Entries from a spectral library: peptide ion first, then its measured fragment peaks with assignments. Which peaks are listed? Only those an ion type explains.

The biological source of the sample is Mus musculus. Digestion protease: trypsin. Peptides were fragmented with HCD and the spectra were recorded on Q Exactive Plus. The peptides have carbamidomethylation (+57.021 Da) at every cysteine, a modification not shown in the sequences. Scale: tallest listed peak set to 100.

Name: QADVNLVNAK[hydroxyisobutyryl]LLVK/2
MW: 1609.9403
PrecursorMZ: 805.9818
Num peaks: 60
101.072 17 a1
129.103 23 y1-H2O
130.087 20 y1-NH3
147.113 48 y1
172.109 51 a2
182.093 20 b2-H2O
183.077 40 b2-NH3
185.165 12 int(LV-CO)
187.109 37 int(DV-CO)
199.181 16 int(LL-CO)
200.104 48 b2
200.138 19 int(NL-CO)
213.160 7 int(LV)
214.119 27 int(VN)
215.103 10 int(DV)
227.176 12 int(LL)
228.135 29 int(NL)
228.173 9 y2-H2O
246.181 40 y2
286.178 18 int(AK[hydroxyisobutyryl])
297.120 76 b3-H2O
298.102 57 b3-NH3
300.228 8 int(K[hydroxyisobutyryl]L-CO)
315.131 80 b3
327.204 25 int(VNL)
328.223 14 int(K[hydroxyisobutyryl]L)
329.146 29 int(DVN)
359.266 35 y3
386.204 10 a4
396.189 28 b4-H2O
397.172 44 b4-NH3
399.262 22 int(AK[hydroxyisobutyryl]L)
400.221 66 int(NAK[hydroxyisobutyryl])
414.202 9 b4
441.310 15 int(K[hydroxyisobutyryl]LL)
442.231 13 int(DVNL)
472.351 44 y4
499.291 16 int(VNAK[hydroxyisobutyryl])
510.231 27 b5-H2O
511.217 35 b5-NH3
513.305 44 int(NAK[hydroxyisobutyryl]L)
528.245 12 b5
623.316 25 b6-H2O
624.303 54 b6-NH3
641.329 8 b6
686.485 39 y5
722.388 12 b7-H2O
757.515 28 y6
796.972 14 p-H2O^2
836.433 10 b8-H2O
871.563 100 y7
907.463 20 b9-H2O
970.633 84 y8
1083.722 31 y9
1121.594 29 b10-H2O
1197.763 47 y10
1234.673 19 b11-H2O
1296.828 11 y11
1347.754 7 b12-H2O
1411.860 13 y12
Probability correct: 90%

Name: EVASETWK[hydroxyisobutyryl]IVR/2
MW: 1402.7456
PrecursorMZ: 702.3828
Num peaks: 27
102.055 10 a1
131.081 5 int(AS-CO)
141.066 4 int(AS-H2O)
159.077 5 int(AS)
159.092 6 imm(W)
175.119 24 y1
189.088 5 int(SE-CO)
199.072 4 int(SE-H2O)
201.124 100 a2
211.109 14 b2-H2O
217.082 4 int(SE)
229.119 26 b2
274.188 15 y2
282.145 10 b3-H2O
300.121 4 int(SET-H2O)
318.131 4 int(SET)
369.179 7 b4-H2O
387.272 14 y3
500.281 4 y7-H2O^2
601.405 24 y4
787.489 31 y5
888.534 52 y6
1017.583 25 y7
1104.604 48 y8
1157.649 7 y9-H2O
1158.629 8 y9-NH3
1175.644 64 y9
Probability correct: 90%

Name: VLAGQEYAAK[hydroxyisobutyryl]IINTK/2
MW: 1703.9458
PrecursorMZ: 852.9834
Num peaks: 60
101.071 5 imm(Q)
129.066 11 int(AG)
129.103 10 y1-H2O
130.087 4 y1-NH3
136.076 11 imm(Y)
147.113 14 y1
157.133 5 int(LA-CO)
185.129 8 int(LA)
185.165 100 a2
186.088 22 int(GQ)
213.160 86 b2
216.099 6 int(NT)
228.135 8 int(IN)
230.150 5 y2-H2O
235.109 5 int(YA)
240.099 4 int(QE-H2O)
248.162 22 y2
257.125 28 int(AGQ)
258.107 11 int(QE)
284.198 14 b3
286.177 15 int(AK[hydroxyisobutyryl])
293.116 4 int(EY)
300.229 6 int(K[hydroxyisobutyryl]I-CO)
315.131 13 int(GQE)
328.224 6 int(K[hydroxyisobutyryl]I)
329.184 5 int(INT)
341.219 6 b4
344.194 7 y3-H2O
345.179 14 y3-NH3
346.140 6 int(EYA-H2O)
357.215 27 int(AAK[hydroxyisobutyryl])
362.205 55 y3
364.152 5 int(EYA)
370.212 6 int(LAGQ)
386.168 13 int(AGQE)
399.260 16 int(AK[hydroxyisobutyryl]I)
421.172 4 int(QEY)
435.187 4 int(EYAA)
457.275 6 y4-H2O
458.265 4 y4-NH3
470.302 10 int(AAK[hydroxyisobutyryl]I)
475.289 50 y4
520.276 13 int(YAAK[hydroxyisobutyryl])
571.352 4 y5-NH3
588.374 36 y5
673.872 4 y11-H2O^2
802.506 26 y6
855.534 6 y7-H2O
856.520 7 y7-NH3
873.546 35 y7
927.555 4 y8-NH3
944.583 45 y8
1089.626 4 y9-H2O
1090.620 5 y9-NH3
1107.642 34 y9
1236.688 26 y10
1347.716 4 y11-NH3
1364.756 4 y11
1404.740 4 y12-NH3
1492.805 8 y13
Probability correct: 90%

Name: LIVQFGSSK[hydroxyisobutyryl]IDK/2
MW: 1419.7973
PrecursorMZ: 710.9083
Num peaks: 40
101.071 4 imm(Q)
120.081 15 imm(F)
129.103 7 y1-H2O
130.086 5 y1-NH3
147.113 10 y1
177.103 9 int(FG-CO)
185.166 6 int(IV-CO)
199.181 100 a2
200.140 3 int(VQ-CO)
205.097 3 int(FG)
213.161 4 int(IV)
227.176 83 b2
228.135 36 int(VQ)
244.133 2 y2-H2O
248.140 4 int(QF-CO)
262.140 16 y2
276.134 3 int(QF)
284.163 7 int(SK[hydroxyisobutyryl]-H2O)
302.171 8 int(SK[hydroxyisobutyryl])
326.245 10 b3
341.219 3 int(IVQ)
375.226 14 y3
415.255 4 int(SK[hydroxyisobutyryl]I)
443.253 4 int(K[hydroxyisobutyryl]ID)
446.225 5 int(GSSK[hydroxyisobutyryl])
488.291 2 int(IVQF)
530.281 3 int(SK[hydroxyisobutyryl]ID)
539.286 15 y9-H2O^2
589.360 11 y4
676.391 12 y5
763.420 11 y6
803.416 2 y7-NH3
820.444 62 y7
832.467 3 b8
949.498 5 y8-H2O
967.513 76 y8
1077.554 6 y9-H2O
1078.548 31 y9-NH3
1095.573 16 y9
1194.641 30 y10
Probability correct: 90%

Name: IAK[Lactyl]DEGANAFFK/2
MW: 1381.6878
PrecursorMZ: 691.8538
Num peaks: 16
102.055 21 imm(E)
120.081 58 imm(F)
129.103 89 y1-H2O
130.086 28 y1-NH3
147.113 63 y1
157.133 53 a2
185.129 29 b2
294.182 52 y2
385.246 27 b3
441.251 42 y3
512.289 17 y4
754.398 33 y7
883.430 56 y8
998.454 100 y9
1198.582 25 y10
1269.613 24 y11
Probability correct: 90%